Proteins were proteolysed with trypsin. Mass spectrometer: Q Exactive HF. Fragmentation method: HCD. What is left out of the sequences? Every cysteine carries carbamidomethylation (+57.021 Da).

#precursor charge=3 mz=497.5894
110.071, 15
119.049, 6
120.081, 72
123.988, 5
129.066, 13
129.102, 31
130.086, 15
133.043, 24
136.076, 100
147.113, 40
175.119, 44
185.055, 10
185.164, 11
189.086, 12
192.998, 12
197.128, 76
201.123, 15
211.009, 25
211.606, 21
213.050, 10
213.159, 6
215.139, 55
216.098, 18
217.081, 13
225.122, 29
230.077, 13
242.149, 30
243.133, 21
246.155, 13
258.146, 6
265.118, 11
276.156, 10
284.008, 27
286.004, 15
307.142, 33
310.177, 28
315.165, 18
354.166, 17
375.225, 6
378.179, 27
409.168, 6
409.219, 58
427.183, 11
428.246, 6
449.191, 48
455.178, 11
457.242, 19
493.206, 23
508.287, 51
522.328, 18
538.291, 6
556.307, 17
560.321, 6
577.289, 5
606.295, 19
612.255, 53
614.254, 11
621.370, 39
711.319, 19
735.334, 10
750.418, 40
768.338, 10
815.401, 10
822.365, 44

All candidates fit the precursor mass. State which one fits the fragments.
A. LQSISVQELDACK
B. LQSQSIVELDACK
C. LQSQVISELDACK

It is C, LQSQVISELDACK. Match counts for b and y ions: 7 for A, 8 for B and 10 for C.

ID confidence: almost certain
Ion assignments: 129.102 y1-H2O | 130.086 y1-NH3 | 133.043 C(cam) immonium | 147.113 y1 | 225.122 b2-NH3 | 242.149 b2 | 307.142 y2 | 315.165 int SQV | 378.179 y3 | 428.246 int SQVI | 457.242 b4 | 493.206 y4 | 538.291 b5-H2O | 556.307 b5 | 606.295 y5 | 735.334 y6 | 822.365 y7